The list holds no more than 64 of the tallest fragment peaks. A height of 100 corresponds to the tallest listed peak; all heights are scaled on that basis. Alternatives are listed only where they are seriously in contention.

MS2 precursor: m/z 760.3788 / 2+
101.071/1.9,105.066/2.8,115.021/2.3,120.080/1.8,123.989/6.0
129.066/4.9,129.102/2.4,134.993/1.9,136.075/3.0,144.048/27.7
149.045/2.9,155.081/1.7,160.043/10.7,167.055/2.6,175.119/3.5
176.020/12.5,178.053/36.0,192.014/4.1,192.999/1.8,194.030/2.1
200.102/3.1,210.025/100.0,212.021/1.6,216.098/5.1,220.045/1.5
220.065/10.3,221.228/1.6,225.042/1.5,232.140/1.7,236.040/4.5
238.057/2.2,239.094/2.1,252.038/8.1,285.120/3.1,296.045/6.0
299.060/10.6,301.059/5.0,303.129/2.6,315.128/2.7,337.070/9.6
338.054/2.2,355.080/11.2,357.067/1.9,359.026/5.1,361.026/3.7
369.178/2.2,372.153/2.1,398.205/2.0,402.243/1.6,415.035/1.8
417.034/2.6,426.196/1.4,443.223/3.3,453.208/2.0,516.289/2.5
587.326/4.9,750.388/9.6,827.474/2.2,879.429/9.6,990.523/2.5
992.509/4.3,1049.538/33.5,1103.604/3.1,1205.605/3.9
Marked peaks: 1049.538 = y10, 879.429 = y8, 750.388 = y7, 129.066 = b2, 587.326 = y6, 992.509 = y9, 175.119 = y1, 200.102 = b3, 136.075 = immonium Y, 315.128 = b4, 516.289 = y5, 372.153 = b5, 453.208 = b6-H2O, 101.071 = a2, 232.140 = y2, 402.243 = y4
Possible peptides:
  GAADGVGLEYANGLGR	secure, 99%
Intensity explained: 21%; Backbone bonds with an ion: 13 of 15; Measured neutral mass: 1518.743 Da

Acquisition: Proteins were subjected to digestion with trypsin. The instrument was Orbitrap Fusion. The peak lists were processed by MaxQuant, which moves fragments of known charge to their 1+ m/z.